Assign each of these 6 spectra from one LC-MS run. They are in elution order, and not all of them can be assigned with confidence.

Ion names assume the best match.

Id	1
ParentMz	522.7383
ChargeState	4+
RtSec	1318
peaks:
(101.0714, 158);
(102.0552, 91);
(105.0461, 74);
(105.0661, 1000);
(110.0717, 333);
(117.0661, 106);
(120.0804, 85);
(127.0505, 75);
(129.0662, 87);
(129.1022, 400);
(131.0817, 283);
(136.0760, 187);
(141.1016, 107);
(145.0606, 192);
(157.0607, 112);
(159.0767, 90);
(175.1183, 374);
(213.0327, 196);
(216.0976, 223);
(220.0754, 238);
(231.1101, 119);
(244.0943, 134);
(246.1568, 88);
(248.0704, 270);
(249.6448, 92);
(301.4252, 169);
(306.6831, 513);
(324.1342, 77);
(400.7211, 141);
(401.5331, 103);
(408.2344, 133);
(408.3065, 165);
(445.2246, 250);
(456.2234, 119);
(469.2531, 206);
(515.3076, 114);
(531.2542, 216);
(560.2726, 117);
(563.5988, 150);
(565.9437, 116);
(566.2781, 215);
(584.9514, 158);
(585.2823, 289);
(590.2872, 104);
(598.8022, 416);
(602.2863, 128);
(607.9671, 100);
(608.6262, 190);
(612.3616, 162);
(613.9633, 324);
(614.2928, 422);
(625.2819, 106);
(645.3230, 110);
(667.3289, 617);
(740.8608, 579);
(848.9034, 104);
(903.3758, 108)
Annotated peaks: 667.3289 is y_11(2+), 740.8608 is y_12(2+), 306.6831 is y_5(2+), 614.2928 is y_16(3+)+i, 598.8022 is y_10(2+), 175.1183 is y_1, 110.0717 is imm H, 613.9633 is y_16(3+), 585.2823 is y_15(3+)+i, 248.0704 is b_2, 445.2246 is y_11(3+), 220.0754 is a_2, 216.0976 is int(SQ), 566.2781 is y_14(3+)+i, 469.2531 is y_8(2+), 145.0606 is int(SG), 612.3616 is y_5, 101.0714 is imm Q, 584.9514 is y_15(3+), 400.7211 is y_7(2+), 565.9437 is y_14(3+), 515.3076 is y_4, 117.0661 is int(SG-CO), 590.2872 is y_10-NH3(2+), 249.6448 is y_4-NH3(2+), 120.0804 is imm F, 127.0505 is int(SG-H2O)
Candidate sequences:
1. SC[+57.0215]SGSQFHC[+57.0215]VHSTPPSRR at M+1: confident
Modifications: carbamidomethylation on C2 and carbamidomethylation on C9

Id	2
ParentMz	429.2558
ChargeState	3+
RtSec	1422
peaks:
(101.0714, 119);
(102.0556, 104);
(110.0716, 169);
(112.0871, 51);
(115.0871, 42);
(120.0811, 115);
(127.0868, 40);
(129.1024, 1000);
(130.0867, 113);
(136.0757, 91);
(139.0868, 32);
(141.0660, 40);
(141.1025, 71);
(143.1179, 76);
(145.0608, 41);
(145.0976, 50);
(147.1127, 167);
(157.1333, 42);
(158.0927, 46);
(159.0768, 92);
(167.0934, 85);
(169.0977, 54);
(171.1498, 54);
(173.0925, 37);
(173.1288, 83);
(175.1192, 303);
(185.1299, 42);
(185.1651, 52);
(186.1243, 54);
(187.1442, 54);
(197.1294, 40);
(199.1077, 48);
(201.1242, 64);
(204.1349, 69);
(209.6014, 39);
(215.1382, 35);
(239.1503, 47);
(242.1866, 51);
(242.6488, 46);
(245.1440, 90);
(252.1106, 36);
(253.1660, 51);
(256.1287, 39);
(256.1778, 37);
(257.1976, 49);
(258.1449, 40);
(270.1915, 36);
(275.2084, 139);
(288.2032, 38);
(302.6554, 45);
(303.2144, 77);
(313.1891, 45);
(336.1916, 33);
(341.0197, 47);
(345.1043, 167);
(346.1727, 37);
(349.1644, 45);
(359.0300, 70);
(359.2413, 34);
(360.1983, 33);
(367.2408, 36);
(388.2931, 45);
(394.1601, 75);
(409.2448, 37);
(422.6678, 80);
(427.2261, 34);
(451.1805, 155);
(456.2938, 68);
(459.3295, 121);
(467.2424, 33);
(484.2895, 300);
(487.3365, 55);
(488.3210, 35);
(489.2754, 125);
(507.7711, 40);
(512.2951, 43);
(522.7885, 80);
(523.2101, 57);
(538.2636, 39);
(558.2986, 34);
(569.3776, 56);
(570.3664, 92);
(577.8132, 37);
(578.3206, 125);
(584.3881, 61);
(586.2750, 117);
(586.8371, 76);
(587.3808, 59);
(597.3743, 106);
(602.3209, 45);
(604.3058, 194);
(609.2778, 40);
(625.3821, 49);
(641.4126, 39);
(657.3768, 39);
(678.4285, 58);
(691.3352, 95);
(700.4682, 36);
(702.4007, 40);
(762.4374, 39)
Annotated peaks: 129.1024 is y_1-H2O, 147.1127 is y_1, 275.2084 is y_2, 578.3206 is y_10-NH3(2+), 459.3295 is y_4, 101.0714 is imm Q, 130.0867 is y_1-NH3, 570.3664 is y_5-NH3, 522.7885 is y_9(2+), 586.8371 is y_10(2+), 141.1025 is b_3-H2O(2+), 587.3808 is y_5, 242.1866 is b_2, 257.1976 is y_2-H2O, 199.1077 is b_4-NH3(2+), 388.2931 is y_3, 700.4682 is y_6
Candidate sequences:
1. LKGDD[+57.0215]LQAIKK: tentative
2. LKGD[+57.0215]DLQAIKK: doubtful

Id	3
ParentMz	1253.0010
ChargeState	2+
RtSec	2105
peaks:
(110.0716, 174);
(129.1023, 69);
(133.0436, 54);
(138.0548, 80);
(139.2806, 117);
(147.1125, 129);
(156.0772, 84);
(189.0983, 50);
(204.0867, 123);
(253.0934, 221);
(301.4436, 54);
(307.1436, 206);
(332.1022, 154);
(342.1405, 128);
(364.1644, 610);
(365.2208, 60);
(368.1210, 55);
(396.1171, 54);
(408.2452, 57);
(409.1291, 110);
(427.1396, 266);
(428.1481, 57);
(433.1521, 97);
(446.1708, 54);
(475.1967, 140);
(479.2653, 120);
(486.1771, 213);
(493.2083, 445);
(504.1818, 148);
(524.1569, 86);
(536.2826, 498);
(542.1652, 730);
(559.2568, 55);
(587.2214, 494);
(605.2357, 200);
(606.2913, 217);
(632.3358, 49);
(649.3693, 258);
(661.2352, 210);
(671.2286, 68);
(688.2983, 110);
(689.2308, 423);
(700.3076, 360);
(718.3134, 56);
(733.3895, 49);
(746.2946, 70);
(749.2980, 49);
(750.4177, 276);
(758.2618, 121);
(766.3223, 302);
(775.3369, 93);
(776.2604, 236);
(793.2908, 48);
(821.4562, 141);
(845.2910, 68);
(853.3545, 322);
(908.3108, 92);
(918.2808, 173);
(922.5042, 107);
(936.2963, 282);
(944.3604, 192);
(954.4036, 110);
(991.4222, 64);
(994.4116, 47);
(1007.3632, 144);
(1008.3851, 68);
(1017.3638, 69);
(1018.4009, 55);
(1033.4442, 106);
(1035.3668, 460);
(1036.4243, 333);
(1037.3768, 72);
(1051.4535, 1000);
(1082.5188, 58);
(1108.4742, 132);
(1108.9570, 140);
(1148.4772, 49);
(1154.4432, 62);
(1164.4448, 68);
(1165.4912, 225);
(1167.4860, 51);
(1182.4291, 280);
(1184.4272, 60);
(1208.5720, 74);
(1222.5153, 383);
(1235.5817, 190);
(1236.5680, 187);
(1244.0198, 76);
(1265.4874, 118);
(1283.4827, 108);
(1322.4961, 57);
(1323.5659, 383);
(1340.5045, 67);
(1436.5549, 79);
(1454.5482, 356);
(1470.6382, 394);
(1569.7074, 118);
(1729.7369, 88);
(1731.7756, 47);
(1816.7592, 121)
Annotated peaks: 1051.4535 is y_9, 542.1652 is b_4, 364.1644 is y_3, 1035.3668 is b_8, 493.2083 is y_4, 689.2308 is b_5, 1470.6382 is y_13, 1323.5659 is y_12, 1222.5153 is y_11, 1454.5482 is b_12, 853.3545 is y_7, 766.3223 is y_6, 936.2963 is b_7, 1182.4291 is b_9, 427.1396 is b_3, 776.2604 is b_6, 1165.4912 is y_10, 253.0934 is int(DH), 606.2913 is y_5, 661.2352 is a_5, 307.1436 is y_2, 110.0716 is imm H, 918.2808 is b_7-H2O, 475.1967 is y_4-H2O, 1108.4742 is y_19(2+), 147.1125 is y_1, 758.2618 is b_6-H2O, 1816.7592 is y_16, 1569.7074 is y_14, 688.2983 is int(PTSC[+57.0215]IE), 954.4036 is y_8, 409.1291 is b_3-H2O, 1283.4827 is b_10, 1033.4442 is y_9-H2O, 1729.7369 is y_15, 524.1569 is b_4-H2O, 1017.3638 is b_8-H2O, 129.1023 is y_1-H2O, 671.2286 is b_5-H2O, 1340.5045 is b_11, 1154.4432 is a_9, 1322.4961 is b_11-H2O, 368.1210 is int(DHD), 559.2568 is int(PTSC[+57.0215]I), 446.1708 is int(PTSC[+57.0215]), 133.0436 is imm C(cam), 749.2980 is y_6-NH3, 1148.4772 is y_10-NH3
Candidate sequences:
1. [+43.0058]-MDHDFSC[+57.0215]VFTGNPTSC[+57.0215]IEGC[+57.0215]K: fairly confident
Modifications: carbamylation on the N-terminus, carbamidomethylation on C7, carbamidomethylation on C16 and carbamidomethylation on C20
Error: +0.4 ppm

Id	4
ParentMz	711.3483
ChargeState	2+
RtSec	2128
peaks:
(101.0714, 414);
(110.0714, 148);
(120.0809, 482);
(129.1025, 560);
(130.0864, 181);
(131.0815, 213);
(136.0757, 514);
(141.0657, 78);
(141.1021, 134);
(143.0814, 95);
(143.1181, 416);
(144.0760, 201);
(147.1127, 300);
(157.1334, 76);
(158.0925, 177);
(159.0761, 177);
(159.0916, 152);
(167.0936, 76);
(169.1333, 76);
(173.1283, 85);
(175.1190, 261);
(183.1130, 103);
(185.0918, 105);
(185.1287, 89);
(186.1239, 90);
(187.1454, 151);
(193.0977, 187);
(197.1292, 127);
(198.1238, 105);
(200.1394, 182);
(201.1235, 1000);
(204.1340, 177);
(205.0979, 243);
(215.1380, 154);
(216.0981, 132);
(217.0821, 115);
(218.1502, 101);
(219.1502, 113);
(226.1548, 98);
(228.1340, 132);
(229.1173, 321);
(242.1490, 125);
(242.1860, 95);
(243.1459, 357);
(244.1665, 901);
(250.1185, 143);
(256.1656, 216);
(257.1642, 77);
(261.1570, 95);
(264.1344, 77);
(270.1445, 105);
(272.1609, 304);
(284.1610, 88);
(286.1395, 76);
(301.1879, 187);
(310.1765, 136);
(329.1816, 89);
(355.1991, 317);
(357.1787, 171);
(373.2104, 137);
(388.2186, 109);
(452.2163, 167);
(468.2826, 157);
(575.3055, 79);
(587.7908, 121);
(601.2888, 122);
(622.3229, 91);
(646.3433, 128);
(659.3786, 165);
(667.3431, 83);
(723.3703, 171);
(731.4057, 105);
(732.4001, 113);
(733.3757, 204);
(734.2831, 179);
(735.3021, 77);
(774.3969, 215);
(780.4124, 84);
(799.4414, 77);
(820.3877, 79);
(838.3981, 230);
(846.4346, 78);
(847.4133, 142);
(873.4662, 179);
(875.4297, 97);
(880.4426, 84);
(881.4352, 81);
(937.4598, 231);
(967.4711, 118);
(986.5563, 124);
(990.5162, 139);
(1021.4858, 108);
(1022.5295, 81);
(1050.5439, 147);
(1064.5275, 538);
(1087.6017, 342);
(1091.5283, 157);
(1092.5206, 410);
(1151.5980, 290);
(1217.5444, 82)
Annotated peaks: 201.1235 is a_2, 129.1025 is y_1-H2O, 1064.5275 is y_10, 120.0809 is imm F, 101.0714 is imm Q, 229.1173 is b_2, 147.1127 is y_1, 733.3757 is y_7, 200.1394 is y_2-H2O, 130.0864 is y_1-NH3, 357.1787 is b_3, 646.3433 is y_6, 587.7908 is y_11-H2O(2+), 967.4711 is y_9, 218.1502 is y_2, 329.1816 is a_3, 880.4426 is y_8, 575.3055 is y_5
Candidate sequences:
1. DIQPSFSAEDIAK at M+1: fairly confident
Modifications: none

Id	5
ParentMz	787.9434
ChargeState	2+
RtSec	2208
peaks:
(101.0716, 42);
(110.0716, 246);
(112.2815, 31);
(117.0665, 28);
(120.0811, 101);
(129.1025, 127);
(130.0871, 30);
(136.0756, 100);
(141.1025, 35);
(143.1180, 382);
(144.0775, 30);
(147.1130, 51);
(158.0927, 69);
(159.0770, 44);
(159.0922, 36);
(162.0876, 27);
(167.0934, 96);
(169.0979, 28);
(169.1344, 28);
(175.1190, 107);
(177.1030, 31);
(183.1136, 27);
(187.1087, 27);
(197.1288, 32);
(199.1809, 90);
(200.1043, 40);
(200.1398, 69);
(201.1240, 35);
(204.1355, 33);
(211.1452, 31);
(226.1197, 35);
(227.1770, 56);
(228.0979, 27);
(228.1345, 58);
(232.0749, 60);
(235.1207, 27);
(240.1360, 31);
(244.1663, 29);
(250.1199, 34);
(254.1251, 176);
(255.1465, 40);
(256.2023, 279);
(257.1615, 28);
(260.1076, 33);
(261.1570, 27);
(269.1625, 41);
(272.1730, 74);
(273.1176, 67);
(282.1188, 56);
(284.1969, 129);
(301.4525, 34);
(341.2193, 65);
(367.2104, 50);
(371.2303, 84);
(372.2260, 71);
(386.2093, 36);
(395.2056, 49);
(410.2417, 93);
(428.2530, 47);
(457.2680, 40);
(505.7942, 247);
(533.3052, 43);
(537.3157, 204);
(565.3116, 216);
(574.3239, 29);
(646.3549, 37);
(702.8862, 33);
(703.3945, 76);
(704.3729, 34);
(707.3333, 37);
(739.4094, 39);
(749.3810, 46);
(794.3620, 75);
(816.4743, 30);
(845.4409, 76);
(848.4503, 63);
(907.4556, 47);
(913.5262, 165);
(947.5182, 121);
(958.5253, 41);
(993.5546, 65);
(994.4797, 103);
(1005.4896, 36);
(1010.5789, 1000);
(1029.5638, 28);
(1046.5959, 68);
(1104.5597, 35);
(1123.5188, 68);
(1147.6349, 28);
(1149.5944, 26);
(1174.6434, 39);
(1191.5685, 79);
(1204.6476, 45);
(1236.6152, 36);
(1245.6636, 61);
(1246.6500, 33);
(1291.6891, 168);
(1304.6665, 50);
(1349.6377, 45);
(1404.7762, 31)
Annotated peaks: 1010.5789 is y_9, 143.1180 is a_1, 256.2023 is a_2, 505.7942 is y_9(2+), 110.0716 is imm H, 565.3116 is b_5, 537.3157 is a_5, 1291.6891 is y_12, 913.5262 is y_8, 284.1969 is b_2, 175.1190 is y_1, 120.0811 is imm F, 410.2417 is b_4-H2O, 371.2303 is b_3, 703.3945 is y_6, 272.1730 is y_2, 158.0927 is y_1-NH3, 200.1398 is int(LN-CO), 993.5546 is y_9-NH3, 228.1345 is int(LN), 282.1188 is int(SGH), 395.2056 is int(LSGH), 428.2530 is b_4, 1204.6476 is y_11, 255.1465 is y_2-NH3, 457.2680 is y_8(2+), 386.2093 is y_3, 201.1240 is int(LS), 702.8862 is y_13(2+), 1404.7762 is y_13, 211.1452 is int(PL), 816.4743 is y_7, 574.3239 is y_10(2+), 1147.6349 is y_10, 235.1207 is int(HP), 183.1136 is int(LS-H2O)
Candidate sequences:
1. [+57.0215]-ILSGHPPLGFLNPR: fairly confident
Modifications: carbamidomethylation on the N-terminus
Error: -0.4 ppm

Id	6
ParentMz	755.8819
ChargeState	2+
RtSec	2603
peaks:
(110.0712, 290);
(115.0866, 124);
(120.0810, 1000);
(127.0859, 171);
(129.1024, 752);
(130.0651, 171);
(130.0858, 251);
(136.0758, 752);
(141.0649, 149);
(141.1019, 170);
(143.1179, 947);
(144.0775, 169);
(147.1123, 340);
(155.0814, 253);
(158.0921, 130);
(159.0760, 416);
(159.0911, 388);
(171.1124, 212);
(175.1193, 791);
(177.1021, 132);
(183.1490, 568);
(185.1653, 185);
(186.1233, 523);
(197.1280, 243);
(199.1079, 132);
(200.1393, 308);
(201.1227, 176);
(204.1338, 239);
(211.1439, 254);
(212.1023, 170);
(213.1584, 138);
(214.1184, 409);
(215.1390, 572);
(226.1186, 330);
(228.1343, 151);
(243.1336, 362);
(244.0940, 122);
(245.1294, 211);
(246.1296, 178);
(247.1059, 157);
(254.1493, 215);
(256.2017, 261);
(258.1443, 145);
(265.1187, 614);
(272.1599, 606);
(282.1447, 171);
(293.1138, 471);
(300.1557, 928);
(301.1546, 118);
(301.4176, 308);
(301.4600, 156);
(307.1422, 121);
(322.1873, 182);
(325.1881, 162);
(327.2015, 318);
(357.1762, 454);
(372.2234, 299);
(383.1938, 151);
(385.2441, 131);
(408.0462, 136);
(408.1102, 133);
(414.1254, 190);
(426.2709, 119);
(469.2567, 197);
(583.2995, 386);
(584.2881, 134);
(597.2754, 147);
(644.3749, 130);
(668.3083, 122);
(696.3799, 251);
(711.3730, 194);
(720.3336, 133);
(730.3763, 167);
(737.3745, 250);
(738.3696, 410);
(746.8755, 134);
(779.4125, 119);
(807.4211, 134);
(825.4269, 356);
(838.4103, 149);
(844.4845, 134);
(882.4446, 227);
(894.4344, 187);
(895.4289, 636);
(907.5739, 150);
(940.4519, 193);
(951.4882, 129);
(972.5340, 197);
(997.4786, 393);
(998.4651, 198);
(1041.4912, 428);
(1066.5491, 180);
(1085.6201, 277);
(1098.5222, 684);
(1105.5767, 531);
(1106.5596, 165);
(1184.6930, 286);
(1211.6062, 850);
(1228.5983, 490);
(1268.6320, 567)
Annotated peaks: 120.0810 is imm F, 300.1557 is b_3, 1211.6062 is y_9, 175.1193 is y_1, 1098.5222 is y_8, 272.1599 is a_3, 215.1390 is a_2, 1268.6320 is y_10, 357.1762 is int(EIN), 997.4786 is y_7, 583.2995 is y_4, 243.1336 is b_2, 825.4269 is y_6, 696.3799 is y_5, 469.2567 is y_3, 322.1873 is y_2, 282.1447 is b_3-H2O, 746.8755 is precursor-H2O(2+), 807.4211 is y_6-H2O, 158.0921 is y_1-NH3
Candidate sequences:
1. LEGLTD[+57.0215]EINFFR: tentative
2. [+57.0215]-LEGLTDEINFFR: doubtful
3. LEGLTDE[+57.0215]INFFR: doubtful

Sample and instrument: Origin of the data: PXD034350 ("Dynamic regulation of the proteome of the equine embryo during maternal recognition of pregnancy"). Sample from Equus caballus. Experimental condition: material: embryo (conceptus). The protease here was trypsin. These are HCD spectra acquired on Q Exactive HF.